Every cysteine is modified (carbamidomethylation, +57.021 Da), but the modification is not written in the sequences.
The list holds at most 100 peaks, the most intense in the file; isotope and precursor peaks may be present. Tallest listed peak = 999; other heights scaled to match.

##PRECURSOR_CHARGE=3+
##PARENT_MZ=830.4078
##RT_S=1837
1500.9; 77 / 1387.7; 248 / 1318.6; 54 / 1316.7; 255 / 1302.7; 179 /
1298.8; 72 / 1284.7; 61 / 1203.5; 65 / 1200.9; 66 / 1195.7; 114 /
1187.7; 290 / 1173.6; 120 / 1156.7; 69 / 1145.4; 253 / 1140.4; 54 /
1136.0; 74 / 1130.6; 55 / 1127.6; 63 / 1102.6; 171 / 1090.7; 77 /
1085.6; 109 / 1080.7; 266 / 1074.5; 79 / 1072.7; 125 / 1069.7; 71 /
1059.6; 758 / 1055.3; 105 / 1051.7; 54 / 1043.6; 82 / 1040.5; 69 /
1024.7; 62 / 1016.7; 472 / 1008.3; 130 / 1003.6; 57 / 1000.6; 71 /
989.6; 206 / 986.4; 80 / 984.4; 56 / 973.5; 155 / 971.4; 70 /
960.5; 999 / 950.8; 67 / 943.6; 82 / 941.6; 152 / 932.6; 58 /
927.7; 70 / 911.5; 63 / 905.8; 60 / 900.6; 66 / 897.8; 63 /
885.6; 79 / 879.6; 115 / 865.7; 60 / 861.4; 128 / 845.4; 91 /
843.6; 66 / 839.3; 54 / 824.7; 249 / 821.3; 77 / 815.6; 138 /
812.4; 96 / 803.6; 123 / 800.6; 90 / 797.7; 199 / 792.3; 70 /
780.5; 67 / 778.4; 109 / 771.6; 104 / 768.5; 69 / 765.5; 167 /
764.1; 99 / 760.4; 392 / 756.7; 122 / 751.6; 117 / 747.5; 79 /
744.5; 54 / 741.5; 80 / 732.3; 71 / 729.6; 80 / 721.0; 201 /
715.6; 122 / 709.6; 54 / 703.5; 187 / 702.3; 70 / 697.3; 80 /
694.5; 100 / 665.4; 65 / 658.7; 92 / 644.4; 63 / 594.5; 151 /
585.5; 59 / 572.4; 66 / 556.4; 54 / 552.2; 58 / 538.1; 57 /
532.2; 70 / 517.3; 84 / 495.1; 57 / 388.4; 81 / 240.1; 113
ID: VTEKNCEQLAEKVEAGWEVNR
Conf.: 99%
Modified residues: only the fixed ones | Error: -0.0 ppm | Explained intensity: 60% | Backbone bonds with an ion: 17 of 20 | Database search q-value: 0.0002
What each peak is:
- y8, 960.5
- y9, 1059.6
- y17++, 1016.7
- y6, 760.4
- y10, 1187.7
- y18++, 1080.7
- y11, 1316.7
- y19++, 1145.4
- p-H2O+++, 824.7
- y12, 1387.7
- b8, 989.6
- y18+++, 721.0
- y20+++, 797.7
- y5, 703.5
- b11, 1302.7
- b9, 1102.6
- b13++, 765.5
- y10++, 594.5
- b7, 861.4
- b13-H2O++, 756.7
- b10, 1173.6
- y15++, 879.6
- y20++, 1195.7
- b9-NH3, 1085.6
- y12++, 694.5
- y19+++, 764.1
- b17+++ or y11++, 658.7
- y4, 517.3
- y8-NH3, 943.6
- y3, 388.4
- a9, 1074.5
- y13, 1500.9
- b6, 732.3
- b5, 572.4
- b11-H2O, 1284.7
- b15++, 865.7
- b18++, 1051.7

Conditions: The sample: run type: fraction series; organism: Candidatus Nanohaloarchaeum antarcticus with Halorubrum lacusprofundi (enrichment co-culture); material: cells (whole cell protein extract); extract: SDS-PAGE gel slice, in-gel trypsin digest; fraction: gel slice 95-175 kDa. The peptides come from proteins digested with trypsin. Analysis was carried out on Orbitrap Fusion Lumos. MS2 resolution: low (0.5 m/z tolerance).